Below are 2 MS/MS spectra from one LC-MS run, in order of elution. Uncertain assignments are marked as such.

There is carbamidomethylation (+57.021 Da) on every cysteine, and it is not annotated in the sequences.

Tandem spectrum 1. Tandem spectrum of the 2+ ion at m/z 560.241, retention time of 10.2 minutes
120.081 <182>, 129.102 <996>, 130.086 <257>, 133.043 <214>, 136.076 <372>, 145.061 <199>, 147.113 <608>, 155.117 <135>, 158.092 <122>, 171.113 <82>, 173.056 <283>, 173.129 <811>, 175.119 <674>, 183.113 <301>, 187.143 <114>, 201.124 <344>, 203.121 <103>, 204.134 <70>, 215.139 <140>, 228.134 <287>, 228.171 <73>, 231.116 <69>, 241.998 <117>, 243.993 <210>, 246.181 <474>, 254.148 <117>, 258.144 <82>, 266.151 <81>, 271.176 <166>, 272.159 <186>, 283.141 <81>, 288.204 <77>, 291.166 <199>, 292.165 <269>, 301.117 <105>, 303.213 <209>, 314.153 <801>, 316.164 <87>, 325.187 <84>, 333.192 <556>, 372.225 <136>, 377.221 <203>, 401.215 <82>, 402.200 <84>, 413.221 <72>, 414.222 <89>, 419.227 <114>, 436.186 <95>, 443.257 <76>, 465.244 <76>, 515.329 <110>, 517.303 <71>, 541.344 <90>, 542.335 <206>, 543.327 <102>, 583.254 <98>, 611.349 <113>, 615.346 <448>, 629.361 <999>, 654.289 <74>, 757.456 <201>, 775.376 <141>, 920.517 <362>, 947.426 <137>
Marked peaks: 147.113: y1, 204.134: y2, 291.166: y3, 419.227: y4, 615.346: y6, 775.376: y7, 947.426: y9, 173.056: b1, 129.102: y1-H2O, 130.086: y1-NH3, 401.215: y4-H2O, 402.200: y4-NH3, 145.061: a1, 133.043: imm. C(cam)
Ranking:
  (carb)-EGDCPVQSGK (90%)
Matched intensity: 26%
Bonds covered: 7 of 9
From protein: Kininogen-1 (KNG1, P01042)

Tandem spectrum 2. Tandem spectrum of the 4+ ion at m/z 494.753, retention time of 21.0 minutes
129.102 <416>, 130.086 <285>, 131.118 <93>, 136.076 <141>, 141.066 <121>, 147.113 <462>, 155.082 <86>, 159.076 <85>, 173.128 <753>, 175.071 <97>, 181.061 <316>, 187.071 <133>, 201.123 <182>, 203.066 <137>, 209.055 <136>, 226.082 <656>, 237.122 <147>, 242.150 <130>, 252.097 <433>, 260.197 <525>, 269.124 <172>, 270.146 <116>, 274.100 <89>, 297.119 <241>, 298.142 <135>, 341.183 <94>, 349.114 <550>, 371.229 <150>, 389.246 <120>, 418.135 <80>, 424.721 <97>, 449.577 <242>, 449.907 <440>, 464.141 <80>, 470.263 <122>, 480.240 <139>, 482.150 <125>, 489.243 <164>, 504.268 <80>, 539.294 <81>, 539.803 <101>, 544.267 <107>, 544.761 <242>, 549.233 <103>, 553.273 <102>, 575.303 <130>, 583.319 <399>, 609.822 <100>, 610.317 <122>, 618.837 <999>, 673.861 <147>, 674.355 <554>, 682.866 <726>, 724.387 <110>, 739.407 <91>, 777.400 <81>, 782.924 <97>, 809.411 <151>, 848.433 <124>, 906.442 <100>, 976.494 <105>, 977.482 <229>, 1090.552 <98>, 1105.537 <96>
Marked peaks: 147.113: y1, 260.197: y2, 504.268: y4, 575.303: y5, 809.411: y7, 539.803: y9++, 583.319: y10++, 618.837: y11++, 682.866: y12++, 739.407: y13++, 782.924: y14++, 226.082: b2, 297.119: b3, 129.102: y1-H2O, 130.086: y1-NH3, 371.229: y3-H2O, 673.861: y12-H2O++, 674.355: y12-NH3++, 209.055: b2-NH3, 482.150: b5-NH3, 906.442: b17-H2O++, 269.124: a3, 141.066: int. AS-H2O, 159.076: int. AS, 173.128: int. SL-CO, 175.071: int. DS-CO, 187.071: int. AD, 201.123: int. SL, 203.066: int. DS, 242.150: int. LQ, 274.100: int. ADS
Ranking:
  (pyro)-ENADSLQASLRPHADELK (70%)
  something else (30%)

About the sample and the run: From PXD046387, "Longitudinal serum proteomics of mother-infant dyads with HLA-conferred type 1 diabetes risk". The sample was sourced from Homo sapiens. Serum diluted in 8 M urea, reduced (DTT), alkylated (IAA), trypsin digested, SepPak desalted; 500 ng on EASY-nLC 1200 with 40 cm C18 column, Q Exactive HF, data-dependent top-15 HCD. Conditions of this sample: material: serum; clinical group: HLA-conferred type 1 diabetes risk; time: time of delivery. The protease here was trypsin. The instrument was Q Exactive HF, and the fragmentation method was HCD.